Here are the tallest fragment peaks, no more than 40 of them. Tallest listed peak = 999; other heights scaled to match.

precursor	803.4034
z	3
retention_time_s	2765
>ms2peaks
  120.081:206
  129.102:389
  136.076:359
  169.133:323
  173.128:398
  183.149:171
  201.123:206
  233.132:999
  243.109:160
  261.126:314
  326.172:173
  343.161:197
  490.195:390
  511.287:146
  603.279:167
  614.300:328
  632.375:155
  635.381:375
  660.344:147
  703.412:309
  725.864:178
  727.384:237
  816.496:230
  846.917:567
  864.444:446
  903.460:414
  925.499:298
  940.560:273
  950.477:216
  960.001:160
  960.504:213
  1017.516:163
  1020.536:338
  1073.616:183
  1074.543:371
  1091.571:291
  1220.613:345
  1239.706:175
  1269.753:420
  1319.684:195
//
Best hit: M[Oxidation]INDLINQMVEAGVHLGH[Oxidation]QTR
Certainty: high
Modifications: oxidation on M1 and oxidation on H18
Elemental formula: C100H166N32O33S2
Theoretical neutral mass: 2407.1736 Da
Matched intensity: 57%
Cleavages seen: 13 of 20
From protein: Small ribosomal subunit protein uS2 (rpsB, B2UPX6)
Protein positions: 1-21
Protein's organism: Akkermansia muciniphila
Order taken from the database: M1-I2, N7-Q8, G13-V14, G17-R21
Peak assignments: 614.300 = y5, 727.384 = y6, 864.444 = y7, 1020.536 = y9, 1091.571 = y10, 1220.613 = y11, 1319.684 = y12, 660.344 = y12++, 725.864 = y13++, 846.917 = y15++, 903.460 = y16++, 960.001 = y17++, 1017.516 = y18++, 1074.543 = y19++, 261.126 = b2, 490.195 = b4, 603.279 = b5, 233.132 = a2, 243.109 = int NQ, 343.161 = int IND, 960.504 = y17++ isotope
Likely co-fragmented peptide: SLLGRVVNTLGEPIDGKGPIEAEAYYPVEKIASGIISR/5 at m/z 803.24, with 201.123 = b2, 632.375 = y6, 703.412 = y7, 816.496 = y8, 940.560 = b9, 1239.706 = b12, 1269.753 = y12

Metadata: The specimen is from Akkermansia muciniphila ATCC BAA-835. Conditions of this sample: strain: MucT (ATCC BAA-835); material: cells; medium: basal medium; treatment: vehicle control; time: 21 h. Protease for the digest: trypsin. Instrument: Orbitrap Exploris 480 (fragmentation by HCD).